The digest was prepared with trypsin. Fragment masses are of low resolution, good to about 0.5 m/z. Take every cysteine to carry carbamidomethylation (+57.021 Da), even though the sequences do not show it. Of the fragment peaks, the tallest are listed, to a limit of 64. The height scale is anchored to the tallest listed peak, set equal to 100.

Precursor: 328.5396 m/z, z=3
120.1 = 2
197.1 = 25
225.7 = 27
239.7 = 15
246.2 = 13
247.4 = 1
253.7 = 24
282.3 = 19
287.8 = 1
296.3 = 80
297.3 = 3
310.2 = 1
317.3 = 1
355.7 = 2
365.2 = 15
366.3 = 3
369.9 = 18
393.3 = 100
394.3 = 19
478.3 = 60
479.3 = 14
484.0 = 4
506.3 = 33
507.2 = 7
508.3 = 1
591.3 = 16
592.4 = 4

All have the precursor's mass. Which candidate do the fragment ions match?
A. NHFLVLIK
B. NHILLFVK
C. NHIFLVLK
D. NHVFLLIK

(B)

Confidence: confident, 99%
Fragment matches: 120.1 (immonium F), 197.1 (y3^2), 239.7 (b4^2), 246.2 (y2), 253.7 (y4^2), 296.3 (b5^2), 365.2 (b3), 366.3 (b3 13C), 369.9 (b6^2), 393.3 (y3), 394.3 (y3 13C), 478.3 (b4), 479.3 (b4 13C), 506.3 (y4), 507.2 (y4 13C), 591.3 (b5), 592.4 (b5 13C)